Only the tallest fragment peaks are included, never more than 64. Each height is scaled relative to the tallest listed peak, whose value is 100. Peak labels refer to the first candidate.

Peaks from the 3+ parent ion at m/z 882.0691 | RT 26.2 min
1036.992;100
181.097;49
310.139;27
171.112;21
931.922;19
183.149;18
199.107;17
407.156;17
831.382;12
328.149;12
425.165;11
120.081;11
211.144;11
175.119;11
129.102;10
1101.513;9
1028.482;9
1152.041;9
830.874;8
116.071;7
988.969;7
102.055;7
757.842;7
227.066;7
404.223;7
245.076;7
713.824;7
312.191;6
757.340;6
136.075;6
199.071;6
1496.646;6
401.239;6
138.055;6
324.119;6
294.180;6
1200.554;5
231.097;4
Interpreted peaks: y1 175.119, y4 404.223, y13^2 713.824, y14^2 757.340, y15^2 830.874, y17^2 931.922, y19^2 1036.992, y20^2 1101.513, y21^2 1152.041, y22^2 1200.554, b2 245.076, y14-NH3 1496.646, y19-NH3^2 1028.482, b2-H2O 227.066, b3-H2O 324.119, b4-H2O 425.165, a1 102.055, int. PT-CO 171.112, int. PT-H2O 181.097, int. PL-CO 183.149, int. PT 199.107, int. PL 211.144, int. TE 231.097, int. PLT-H2O 294.180, int. PTE-H2O 310.139, int. PLT 312.191, int. PTE 328.149, immonium F 120.081, y14^2 isotope 757.842, y15^2 isotope 831.382
Peptide candidates:
1. EDPTEPLTTFSQFGSC[Carbamidomethyl]GRTETAGR: highly likely, 90%
Formula: C110H170N32O42S
Calculated mass: 2643.1871 Da
Error: -0.6 ppm
Explained intensity: 87%
Backbone bonds with an ion: 10 of 23
Taxon: Equus caballus
Precursor neutral mass: 2643.185 Da

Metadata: The sample material stems from Equus caballus. Sample details: material: synovial fluid; extract: ProteoMiner depleted. Protease: trypsin. Tandem mass spectra were obtained on Q Exactive.